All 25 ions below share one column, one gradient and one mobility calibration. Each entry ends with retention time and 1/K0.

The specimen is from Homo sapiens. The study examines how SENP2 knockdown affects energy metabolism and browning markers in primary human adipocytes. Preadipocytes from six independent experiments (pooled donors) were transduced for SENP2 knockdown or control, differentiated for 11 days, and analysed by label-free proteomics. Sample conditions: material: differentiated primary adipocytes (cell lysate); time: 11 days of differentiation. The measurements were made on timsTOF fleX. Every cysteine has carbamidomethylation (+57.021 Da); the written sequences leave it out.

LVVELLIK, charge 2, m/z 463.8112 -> 1/K0 0.792, RT 44.8 min
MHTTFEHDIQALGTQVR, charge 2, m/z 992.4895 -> 1/K0 1.144, RT 35.6 min
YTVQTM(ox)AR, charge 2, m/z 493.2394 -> 1/K0 0.816, RT 5.5 min
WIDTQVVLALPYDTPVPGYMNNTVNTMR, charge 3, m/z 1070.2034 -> 1/K0 1.054, RT 78.8 min
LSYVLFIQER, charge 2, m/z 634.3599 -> 1/K0 0.934, RT 54.2 min
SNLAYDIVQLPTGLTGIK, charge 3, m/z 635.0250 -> 1/K0 0.876, RT 70.4 min
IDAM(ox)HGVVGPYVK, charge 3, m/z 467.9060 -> 1/K0 0.782, RT 15.7 min
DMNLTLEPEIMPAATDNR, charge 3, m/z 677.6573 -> 1/K0 0.910, RT 52.5 min
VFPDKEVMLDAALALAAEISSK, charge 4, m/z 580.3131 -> 1/K0 0.878, RT 80.3 min
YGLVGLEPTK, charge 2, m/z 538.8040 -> 1/K0 0.840, RT 32.0 min
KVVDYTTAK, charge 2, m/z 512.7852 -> 1/K0 0.797, RT 5.1 min
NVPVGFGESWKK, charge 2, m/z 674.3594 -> 1/K0 0.959, RT 26.0 min
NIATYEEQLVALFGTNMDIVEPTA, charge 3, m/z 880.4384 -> 1/K0 1.064, RT 80.8 min
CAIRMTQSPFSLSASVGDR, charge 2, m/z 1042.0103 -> 1/K0 1.154, RT 49.1 min
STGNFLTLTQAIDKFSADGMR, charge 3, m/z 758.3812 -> 1/K0 0.878, RT 74.7 min
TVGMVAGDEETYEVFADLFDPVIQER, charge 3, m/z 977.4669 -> 1/K0 1.122, RT 80.5 min
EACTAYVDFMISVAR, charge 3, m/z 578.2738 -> 1/K0 0.842, RT 68.4 min
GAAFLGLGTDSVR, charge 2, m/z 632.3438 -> 1/K0 0.919, RT 41.2 min
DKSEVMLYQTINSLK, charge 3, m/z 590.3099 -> 1/K0 0.868, RT 54.2 min
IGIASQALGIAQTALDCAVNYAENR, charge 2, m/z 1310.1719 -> 1/K0 1.331, RT 80.9 min
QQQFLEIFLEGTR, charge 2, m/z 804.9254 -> 1/K0 1.005, RT 75.3 min
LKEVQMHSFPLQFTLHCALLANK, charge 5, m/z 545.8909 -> 1/K0 0.807, RT 53.5 min
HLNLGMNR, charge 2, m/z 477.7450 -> 1/K0 0.790, RT 8.4 min
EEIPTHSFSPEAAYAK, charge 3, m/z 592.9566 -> 1/K0 0.856, RT 24.4 min
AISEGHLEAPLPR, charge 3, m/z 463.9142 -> 1/K0 0.773, RT 20.8 min